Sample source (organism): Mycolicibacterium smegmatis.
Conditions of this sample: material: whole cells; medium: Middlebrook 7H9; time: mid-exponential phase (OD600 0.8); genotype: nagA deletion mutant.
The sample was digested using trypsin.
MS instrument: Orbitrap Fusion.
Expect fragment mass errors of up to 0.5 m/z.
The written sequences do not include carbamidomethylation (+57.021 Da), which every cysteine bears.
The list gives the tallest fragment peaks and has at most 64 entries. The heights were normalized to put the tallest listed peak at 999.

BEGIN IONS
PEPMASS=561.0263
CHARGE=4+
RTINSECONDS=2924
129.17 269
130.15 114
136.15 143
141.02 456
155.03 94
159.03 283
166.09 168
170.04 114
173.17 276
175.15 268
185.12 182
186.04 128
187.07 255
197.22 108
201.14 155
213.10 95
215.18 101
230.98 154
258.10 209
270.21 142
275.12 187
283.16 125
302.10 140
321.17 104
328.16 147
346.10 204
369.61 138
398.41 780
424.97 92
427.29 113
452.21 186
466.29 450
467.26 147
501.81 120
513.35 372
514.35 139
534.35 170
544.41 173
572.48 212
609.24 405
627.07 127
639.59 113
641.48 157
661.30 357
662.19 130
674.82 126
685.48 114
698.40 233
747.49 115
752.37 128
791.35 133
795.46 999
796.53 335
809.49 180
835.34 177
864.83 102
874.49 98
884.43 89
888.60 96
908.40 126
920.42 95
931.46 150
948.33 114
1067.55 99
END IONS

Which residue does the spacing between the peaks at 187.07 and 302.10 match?
Peak-to-peak difference 115.03; matches aspartate (D), residue mass 115.03.

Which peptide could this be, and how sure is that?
{"ADDDPPHWFEHVPGKPQIR": "99%"}

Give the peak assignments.
175.15 -> y1; 187.07 -> b2; 270.21 -> y2-H2O; 302.10 -> b3; 321.17 -> y5^2; 398.41 -> y7^2; 513.35 -> y4; 514.35 -> y4 iso1; 609.24 -> y15^3 or b16^3; 641.48 -> y5; 698.40 -> y6; 747.49 -> y12^2; 795.46 -> y7; 796.53 -> y7 iso1; 864.83 -> b15^2 or y14^2

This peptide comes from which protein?
SEC-C motif domain protein (MSMEI_1247, I7FFT2), residues 654 to 672.